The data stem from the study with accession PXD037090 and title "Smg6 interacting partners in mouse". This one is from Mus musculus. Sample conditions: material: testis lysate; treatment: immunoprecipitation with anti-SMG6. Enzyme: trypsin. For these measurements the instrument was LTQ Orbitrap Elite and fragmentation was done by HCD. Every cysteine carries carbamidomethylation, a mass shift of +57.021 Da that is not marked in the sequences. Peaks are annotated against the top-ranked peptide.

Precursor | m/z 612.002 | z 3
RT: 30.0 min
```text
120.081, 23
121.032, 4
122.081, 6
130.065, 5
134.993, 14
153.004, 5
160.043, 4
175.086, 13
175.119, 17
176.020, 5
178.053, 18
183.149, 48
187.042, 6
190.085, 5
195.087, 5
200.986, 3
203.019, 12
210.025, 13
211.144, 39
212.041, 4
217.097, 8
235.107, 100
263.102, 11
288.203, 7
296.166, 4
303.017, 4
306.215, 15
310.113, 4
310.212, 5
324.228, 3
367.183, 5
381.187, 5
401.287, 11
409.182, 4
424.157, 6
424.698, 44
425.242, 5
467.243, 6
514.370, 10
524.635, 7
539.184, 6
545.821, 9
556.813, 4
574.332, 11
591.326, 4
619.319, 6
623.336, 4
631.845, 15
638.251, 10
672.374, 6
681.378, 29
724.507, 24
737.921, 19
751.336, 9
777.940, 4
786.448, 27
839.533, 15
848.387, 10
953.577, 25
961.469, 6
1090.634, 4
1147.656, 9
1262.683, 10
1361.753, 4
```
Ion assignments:
y1: 175.119
y2: 288.203
y3: 401.287
y4: 514.370
y5 2+: 306.215
y6: 724.507
y7: 839.533
y8: 953.577
y9: 1090.634
y9 2+: 545.821
y10: 1147.656
y10 2+: 574.332
y11: 1262.683
y11 2+: 631.845
y12: 1361.753
y12 2+: 681.378
y13 2+: 737.921
y14 2+: 786.448
y14 3+: 524.635
b2: 263.102
y11-NH3 2+: 623.336
y12-H2O 2+: 672.374
y14-NH3 2+: 777.940
a2: 235.107
int(PL-CO): 183.149
int(GH): 195.087
int(PL): 211.144
int(DGH): 310.113
int(PLV): 310.212
int(LPL): 324.228
int(VDGH): 409.182
int(DGHN): 424.157
int(PLVDGH): 619.319
Imm-F: 120.081
Candidate sequences:
  DFPLVDGHNDLPLLLR (confidence 99%)
Modifications: none; Formula: C84H132N22O24; Theoretical neutral mass: 1832.9785 Da; Share of listed intensity explained: 68%; Cleavages seen: 14 of 15; Protein match: Dipeptidase 3 (Dpep3, Q9DA79); Protein's organism: Mus musculus; Measured neutral mass: 1832.984 Da; Stretches of unproven order: D1-F2